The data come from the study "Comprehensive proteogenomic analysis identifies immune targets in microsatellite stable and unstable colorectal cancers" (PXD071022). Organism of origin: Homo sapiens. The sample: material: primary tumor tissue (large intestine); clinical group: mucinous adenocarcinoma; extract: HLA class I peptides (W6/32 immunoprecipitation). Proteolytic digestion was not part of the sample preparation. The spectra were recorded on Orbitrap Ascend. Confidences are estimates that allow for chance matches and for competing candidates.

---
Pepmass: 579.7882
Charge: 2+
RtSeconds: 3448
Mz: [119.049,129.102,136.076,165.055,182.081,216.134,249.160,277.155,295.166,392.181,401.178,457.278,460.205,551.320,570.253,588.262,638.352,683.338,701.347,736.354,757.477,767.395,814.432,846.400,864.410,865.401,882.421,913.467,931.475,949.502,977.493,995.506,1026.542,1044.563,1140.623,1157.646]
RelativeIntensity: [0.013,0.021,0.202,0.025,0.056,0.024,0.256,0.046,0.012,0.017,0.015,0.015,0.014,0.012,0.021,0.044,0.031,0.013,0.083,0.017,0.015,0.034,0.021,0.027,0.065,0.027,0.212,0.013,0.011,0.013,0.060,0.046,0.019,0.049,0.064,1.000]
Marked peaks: 182.081 y1 +Y, 295.166 y2 +L, 551.320 y4 +KQ, 638.352 y5 +S, 767.395 y6 +E, 882.421 y7 +D, 995.506 y8 +L, 277.155 b2 +YL, 392.181 b3 +D, 736.354 b6 +ESK, 864.410 b7 +Q, 977.493 b8 +L, 865.401 y7-NH3, 846.400 b7-H2O, 249.160 a2, 949.502 a8, 216.134 int SK, 457.278 int SKQL, 460.205 int DESK, 136.076 imm(Y)
Peptide: YLDESKQLY
Posterior probability: 99%
PTMs: none; Molecular formula: C53H79N11O18; Theoretical neutral mass: 1157.5605 Da; Matched intensity: 45%; Cleavages seen: 8 of 8; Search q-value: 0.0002; Protein match: Prostamide/prostaglandin F synthase (PRXL2B, Q8TBF2); Protein's organism: Homo sapiens; Precursor neutral mass: 1157.562 Da; Order taken from the database: none